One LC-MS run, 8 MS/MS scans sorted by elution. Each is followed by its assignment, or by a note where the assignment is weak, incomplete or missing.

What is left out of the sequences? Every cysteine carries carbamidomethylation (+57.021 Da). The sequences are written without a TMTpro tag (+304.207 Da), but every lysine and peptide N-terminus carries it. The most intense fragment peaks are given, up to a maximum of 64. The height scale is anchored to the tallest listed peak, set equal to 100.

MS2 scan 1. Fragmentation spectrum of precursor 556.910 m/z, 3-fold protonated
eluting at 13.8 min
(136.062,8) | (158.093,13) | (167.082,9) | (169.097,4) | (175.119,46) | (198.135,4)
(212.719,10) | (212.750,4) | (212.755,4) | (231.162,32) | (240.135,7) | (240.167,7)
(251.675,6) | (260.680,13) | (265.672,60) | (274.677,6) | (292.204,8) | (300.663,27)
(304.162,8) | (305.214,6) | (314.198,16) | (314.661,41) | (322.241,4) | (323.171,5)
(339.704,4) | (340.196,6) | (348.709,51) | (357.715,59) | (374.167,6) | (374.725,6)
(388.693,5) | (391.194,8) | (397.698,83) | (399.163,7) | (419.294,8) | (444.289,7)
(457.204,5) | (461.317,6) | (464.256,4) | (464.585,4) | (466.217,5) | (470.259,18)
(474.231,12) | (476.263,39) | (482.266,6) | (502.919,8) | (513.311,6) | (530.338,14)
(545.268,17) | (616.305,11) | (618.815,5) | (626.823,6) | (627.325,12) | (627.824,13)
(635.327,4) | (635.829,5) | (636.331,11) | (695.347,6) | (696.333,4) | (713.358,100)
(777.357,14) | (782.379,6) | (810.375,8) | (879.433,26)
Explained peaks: 175.119 -> y(1) +R, 304.162 -> y(2) +E, 391.194 -> y(3) +S, 777.357 -> y(7), 461.317 -> b(1) +R, 231.162 -> b(1)^2, 314.661 -> b(2)^2 +S[+79.9663], 158.093 -> y(1)-17, 374.167 -> y(3)-17, 474.231 -> y(4)-64, 545.268 -> y(5)-64, 616.305 -> y(6)-64, 713.358 -> y(7)-64, 530.338 -> b(2)-98, 265.672 -> b(2)-98^2, 314.198 -> b(3)-98^2, 397.698 -> b(4)-98^2, 240.135 -> int(PAA), 305.214 -> intact tag
Candidates, best first:
1. RS[+79.9663]PS[+79.9663]PAAM[+15.9949]SER 99%
Calculated mass: 1667.7064 Da | Backbone bonds with an ion: 6 of 10

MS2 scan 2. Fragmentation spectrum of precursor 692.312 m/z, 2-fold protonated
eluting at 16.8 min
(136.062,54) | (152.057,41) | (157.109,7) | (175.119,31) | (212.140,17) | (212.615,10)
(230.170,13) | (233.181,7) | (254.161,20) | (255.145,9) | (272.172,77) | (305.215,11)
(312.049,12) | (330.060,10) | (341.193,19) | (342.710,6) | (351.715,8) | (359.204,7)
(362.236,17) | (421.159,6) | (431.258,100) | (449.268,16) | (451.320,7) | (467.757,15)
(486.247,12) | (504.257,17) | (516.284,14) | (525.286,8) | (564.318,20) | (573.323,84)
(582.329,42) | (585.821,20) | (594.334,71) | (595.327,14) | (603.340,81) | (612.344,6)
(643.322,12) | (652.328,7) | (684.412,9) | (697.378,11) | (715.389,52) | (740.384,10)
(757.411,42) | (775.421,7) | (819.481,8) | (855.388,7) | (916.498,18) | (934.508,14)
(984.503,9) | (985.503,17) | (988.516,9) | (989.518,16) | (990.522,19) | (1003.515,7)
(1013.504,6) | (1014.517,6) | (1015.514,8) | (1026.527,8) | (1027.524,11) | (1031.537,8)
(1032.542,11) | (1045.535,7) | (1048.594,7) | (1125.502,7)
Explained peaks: 175.119 -> y(1) +R, 272.172 -> y(2) +P, 855.388 -> y(6), 362.236 -> b(1) +G, 157.109 -> y(1)-18, 254.161 -> y(2)-18, 255.145 -> y(2)-17, 341.193 -> y(3)-98, 421.159 -> y(3)-18, 504.257 -> y(4)-98, 757.411 -> y(6)-98, 431.258 -> b(2)-98, 684.412 -> b(4)-98, 342.710 -> b(4)-98^2, 643.322 -> precursor-98^2, 305.215 -> intact tag
Candidates, best first:
1. GS[+79.9663]PRYS[+79.9663]PR 98%
Calculated mass: 1382.6070 Da | Backbone bonds with an ion: 4 of 7

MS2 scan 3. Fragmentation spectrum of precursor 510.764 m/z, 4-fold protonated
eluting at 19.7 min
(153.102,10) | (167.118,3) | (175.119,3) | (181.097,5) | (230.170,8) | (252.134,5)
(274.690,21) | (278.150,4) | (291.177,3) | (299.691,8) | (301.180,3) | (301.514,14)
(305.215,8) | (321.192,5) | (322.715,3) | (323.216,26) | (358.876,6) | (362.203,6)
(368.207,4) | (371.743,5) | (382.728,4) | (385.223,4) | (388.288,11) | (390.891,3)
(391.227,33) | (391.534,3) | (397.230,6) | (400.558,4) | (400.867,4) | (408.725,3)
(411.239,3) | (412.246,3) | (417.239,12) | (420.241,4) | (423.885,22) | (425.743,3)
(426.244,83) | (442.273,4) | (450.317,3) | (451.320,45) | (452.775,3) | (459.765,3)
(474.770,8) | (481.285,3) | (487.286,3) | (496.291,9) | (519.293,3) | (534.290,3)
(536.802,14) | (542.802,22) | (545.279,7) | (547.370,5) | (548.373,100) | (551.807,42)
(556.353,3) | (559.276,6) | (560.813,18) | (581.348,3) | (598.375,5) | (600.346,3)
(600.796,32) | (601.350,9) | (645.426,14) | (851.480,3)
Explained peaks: 451.320 -> y(1) +K, 548.373 -> y(2) +P, 274.690 -> y(2)^2, 645.426 -> y(3) +P, 323.216 -> y(3)^2, 371.743 -> y(4)^2 +P, 442.273 -> b(1) +H, 598.375 -> b(2) +R, 299.691 -> b(2)^2, 559.276 -> b(7)^2, 581.348 -> b(2)-17, 291.177 -> b(2)-17^2, 382.728 -> b(4)-98^2, 851.480 -> b(5)-98, 426.244 -> b(5)-98^2, 474.770 -> b(6)-98^2, 600.796 -> b(8)-98^2, 305.215 -> intact tag
Candidates, best first:
1. HRPS[+79.9663]SPAT[+79.9663]PPPK 70%
2. HRPSS[+79.9663]PAT[+79.9663]PPPK 25%
Too few site-determining ions to place the modification firmly.

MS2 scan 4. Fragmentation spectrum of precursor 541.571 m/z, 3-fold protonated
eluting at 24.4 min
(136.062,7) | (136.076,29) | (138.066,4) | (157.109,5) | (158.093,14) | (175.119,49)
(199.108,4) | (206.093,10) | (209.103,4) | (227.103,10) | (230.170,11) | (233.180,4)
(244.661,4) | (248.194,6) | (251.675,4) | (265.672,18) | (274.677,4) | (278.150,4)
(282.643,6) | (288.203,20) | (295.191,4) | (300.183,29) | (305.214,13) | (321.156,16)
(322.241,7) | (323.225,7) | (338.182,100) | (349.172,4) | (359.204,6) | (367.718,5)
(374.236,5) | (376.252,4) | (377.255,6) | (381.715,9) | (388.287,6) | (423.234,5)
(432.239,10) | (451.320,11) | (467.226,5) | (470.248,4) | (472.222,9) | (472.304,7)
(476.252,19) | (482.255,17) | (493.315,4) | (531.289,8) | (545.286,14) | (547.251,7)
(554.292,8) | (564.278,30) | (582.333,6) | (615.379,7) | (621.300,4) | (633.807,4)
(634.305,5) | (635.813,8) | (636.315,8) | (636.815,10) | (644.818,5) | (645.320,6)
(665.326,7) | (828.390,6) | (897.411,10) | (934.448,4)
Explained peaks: 175.119 -> y(1) +R, 338.182 -> y(2) +Y, 467.226 -> y(3) +E, 564.278 -> y(4) +P, 282.643 -> y(4)^2, 665.326 -> y(5) +T, 828.390 -> y(6) +Y, 157.109 -> y(1)-18, 158.093 -> y(1)-17, 321.156 -> y(2)-17, 547.251 -> y(4)-17, 897.411 -> y(7)-98, 265.672 -> b(2)-98^2, 349.172 -> b(3)-98^2, 199.108 -> int(TP), 227.103 -> int(PE), 136.076 -> Imm-Y, 305.214 -> intact tag
Candidates, best first:
1. S[+79.9663]RS[+79.9663]YTPEYR 99%
Calculated mass: 1621.6863 Da | Backbone bonds with an ion: 6 of 8

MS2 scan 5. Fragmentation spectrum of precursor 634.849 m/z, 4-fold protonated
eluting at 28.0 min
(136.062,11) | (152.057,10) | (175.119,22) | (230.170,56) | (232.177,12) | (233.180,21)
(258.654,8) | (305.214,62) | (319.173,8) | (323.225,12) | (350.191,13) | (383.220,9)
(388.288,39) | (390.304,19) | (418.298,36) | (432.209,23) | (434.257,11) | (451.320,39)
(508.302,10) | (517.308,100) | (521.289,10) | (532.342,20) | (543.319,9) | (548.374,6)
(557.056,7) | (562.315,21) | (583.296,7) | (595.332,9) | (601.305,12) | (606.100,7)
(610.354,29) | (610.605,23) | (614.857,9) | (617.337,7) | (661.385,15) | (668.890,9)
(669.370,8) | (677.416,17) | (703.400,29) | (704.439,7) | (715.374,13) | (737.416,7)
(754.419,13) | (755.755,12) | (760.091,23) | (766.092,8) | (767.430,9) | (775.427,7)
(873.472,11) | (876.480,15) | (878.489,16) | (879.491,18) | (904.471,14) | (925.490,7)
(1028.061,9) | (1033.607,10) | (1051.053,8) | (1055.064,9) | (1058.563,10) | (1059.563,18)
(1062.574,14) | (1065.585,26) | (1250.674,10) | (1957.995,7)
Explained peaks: 451.320 -> y(1) +K, 1033.607 -> y(6), 517.308 -> y(6)^2, 418.298 -> b(1) +I, 532.342 -> b(2) +N, 661.385 -> b(3) +E, 775.427 -> b(4) +N, 904.471 -> b(5) +E, 668.890 -> b(6)^2 +K, 704.439 -> y(3)-17, 508.302 -> y(6)-18^2, 703.400 -> b(7)-98^2, 390.304 -> a(1), 876.480 -> a(5), 610.354 -> precursor-98^4, 583.296 -> int(PSQNR), 305.214 -> intact tag, 610.605 -> precursor-98^4 13C
Candidates, best first:
1. INENEKS[+79.9663]PSQNRK 99%
Calculated mass: 2535.3628 Da | Backbone bonds with an ion: 8 of 12

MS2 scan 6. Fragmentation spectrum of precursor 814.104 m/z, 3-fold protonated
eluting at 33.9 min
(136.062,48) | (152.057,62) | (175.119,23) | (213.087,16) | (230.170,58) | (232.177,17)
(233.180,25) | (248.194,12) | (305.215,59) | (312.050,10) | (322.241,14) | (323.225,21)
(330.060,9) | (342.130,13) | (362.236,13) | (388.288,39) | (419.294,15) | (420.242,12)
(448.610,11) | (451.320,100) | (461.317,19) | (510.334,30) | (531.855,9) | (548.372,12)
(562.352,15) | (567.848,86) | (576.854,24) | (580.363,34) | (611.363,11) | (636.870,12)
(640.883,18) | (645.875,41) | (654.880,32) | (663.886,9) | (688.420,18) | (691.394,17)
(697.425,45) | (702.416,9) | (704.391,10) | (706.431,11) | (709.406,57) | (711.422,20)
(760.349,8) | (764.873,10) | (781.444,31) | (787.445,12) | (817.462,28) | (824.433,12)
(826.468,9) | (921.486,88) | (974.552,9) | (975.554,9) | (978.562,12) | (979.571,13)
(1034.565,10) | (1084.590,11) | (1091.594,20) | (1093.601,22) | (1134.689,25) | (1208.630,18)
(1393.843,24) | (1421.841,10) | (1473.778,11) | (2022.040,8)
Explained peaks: 451.320 -> y(1) +K, 580.363 -> y(2) +E, 709.406 -> y(3) +E, 824.433 -> y(4) +D, 921.486 -> y(5) +P, 1034.565 -> y(6) +I, 1208.630 -> y(8) +SS, 461.317 -> b(1) +R, 562.352 -> y(2)-18, 691.394 -> y(3)-18, 510.334 -> b(4)-98^2, 1134.689 -> b(5)-98, 567.848 -> b(5)-98^2, 611.363 -> b(6)-98^2, 654.880 -> b(7)-98^2, 1421.841 -> b(8)-98, 711.422 -> b(8)-98^2, 817.462 -> b(10)-98^2, 781.444 -> precursor-98^3, 213.087 -> int(PD), 342.130 -> int(PDE), 305.215 -> intact tag
Candidates, best first:
1. RKGS[+79.9663]DSSIPDEEK 99%
Calculated mass: 2439.2828 Da | Backbone bonds with an ion: 8 of 12

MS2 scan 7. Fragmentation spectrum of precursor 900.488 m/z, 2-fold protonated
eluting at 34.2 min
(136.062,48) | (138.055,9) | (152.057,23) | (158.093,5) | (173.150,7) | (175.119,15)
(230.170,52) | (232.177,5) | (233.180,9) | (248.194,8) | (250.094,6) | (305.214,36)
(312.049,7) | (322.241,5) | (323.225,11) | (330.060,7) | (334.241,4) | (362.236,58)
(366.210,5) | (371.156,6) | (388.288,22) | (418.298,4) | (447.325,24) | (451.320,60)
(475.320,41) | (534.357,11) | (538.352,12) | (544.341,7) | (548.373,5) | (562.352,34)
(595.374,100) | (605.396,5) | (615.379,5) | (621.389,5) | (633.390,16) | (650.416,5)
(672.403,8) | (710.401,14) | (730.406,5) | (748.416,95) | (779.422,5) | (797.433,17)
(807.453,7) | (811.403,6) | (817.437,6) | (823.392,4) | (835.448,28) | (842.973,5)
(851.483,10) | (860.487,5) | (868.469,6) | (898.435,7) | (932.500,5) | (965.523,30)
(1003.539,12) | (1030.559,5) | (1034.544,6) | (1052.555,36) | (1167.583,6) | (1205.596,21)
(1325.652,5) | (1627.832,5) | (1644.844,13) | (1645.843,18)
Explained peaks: 451.320 -> y(1) +K, 538.352 -> y(2) +S, 595.374 -> y(3) +G, 710.401 -> y(4) +D, 797.433 -> y(5) +S, 868.469 -> y(6) +A, 965.523 -> y(7) +P, 1052.555 -> y(8) +S, 1167.583 -> y(9) +D, 1325.652 -> y(11) +SA, 362.236 -> b(1) +G, 475.320 -> b(2) +L, 562.352 -> b(3) +S, 633.390 -> b(4) +A, 748.416 -> b(5) +D, 835.448 -> b(6) +S, 932.500 -> b(7) +P, 1003.539 -> b(8) +A, 1205.596 -> b(10) +SD, 779.422 -> y(5)-18, 1034.544 -> y(8)-18, 544.341 -> b(3)-18, 615.379 -> b(4)-18, 730.406 -> b(5)-18, 817.437 -> b(6)-18, 334.241 -> a(1), 447.325 -> a(2), 534.357 -> a(3), 605.396 -> a(4), 807.453 -> a(6), 371.156 -> int(ADSP), 305.214 -> intact tag
Candidates, best first:
1. GLSADSPASDGSK 99%
Calculated mass: 1798.9558 Da | Backbone bonds with an ion: 12 of 12

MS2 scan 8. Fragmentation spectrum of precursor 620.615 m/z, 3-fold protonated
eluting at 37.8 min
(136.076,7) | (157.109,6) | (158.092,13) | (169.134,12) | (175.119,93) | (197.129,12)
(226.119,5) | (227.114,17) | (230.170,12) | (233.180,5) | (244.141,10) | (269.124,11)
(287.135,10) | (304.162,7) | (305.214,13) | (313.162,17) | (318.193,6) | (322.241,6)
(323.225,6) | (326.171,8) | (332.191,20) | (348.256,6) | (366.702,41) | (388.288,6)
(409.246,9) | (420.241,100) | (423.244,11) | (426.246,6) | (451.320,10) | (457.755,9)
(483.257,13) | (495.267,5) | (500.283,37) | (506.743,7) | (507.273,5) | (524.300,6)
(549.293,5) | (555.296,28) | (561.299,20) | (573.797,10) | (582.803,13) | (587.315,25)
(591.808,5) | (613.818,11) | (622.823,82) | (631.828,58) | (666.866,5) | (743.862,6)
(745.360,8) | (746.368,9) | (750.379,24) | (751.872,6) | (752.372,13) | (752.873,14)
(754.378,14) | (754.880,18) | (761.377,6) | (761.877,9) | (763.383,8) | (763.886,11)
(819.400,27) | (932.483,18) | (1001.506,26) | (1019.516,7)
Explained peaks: 175.119 -> y(1) +R, 304.162 -> y(2) +E, 500.283 -> y(4) +PV, 587.315 -> y(5) +S, 750.379 -> y(6) +Y, 420.241 -> b(1) +D, 507.273 -> b(2) +S, 332.191 -> b(3)^2 +R, 157.109 -> y(1)-18, 158.092 -> y(1)-17, 287.135 -> y(2)-17, 483.257 -> y(4)-17, 819.400 -> y(7)-98, 932.483 -> y(8)-98, 366.702 -> b(4)-98^2, 423.244 -> b(5)-98^2, 506.743 -> b(6)-98^2, 169.134 -> int(PV-28), 197.129 -> int(PV), 244.141 -> int(SR), 326.171 -> int(PVE), 136.076 -> Imm-Y, 305.214 -> intact tag
Candidates, best first:
1. DSRS[+79.9663]LS[+79.9663]YSPVER 99%
Calculated mass: 1858.8188 Da | Backbone bonds with an ion: 8 of 11

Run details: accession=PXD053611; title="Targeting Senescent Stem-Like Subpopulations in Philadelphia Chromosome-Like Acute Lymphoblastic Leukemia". Source species: Mus musculus. Recorded for this sample: run type: fraction series; material: leukemia cells from xenograft; health: CRLF2-rearranged Ph-like B-cell acute lymphoblastic leukemia; treatment: ruxolitinib in vivo; extract: TiO2 phosphopeptide enrichment; mixed channels: ruxolitinib 0, 3, 7, 28, 56 days in two xenograft models; fraction: 7. Cleavage enzyme: trypsin. Acquired on Q Exactive HF with HCD.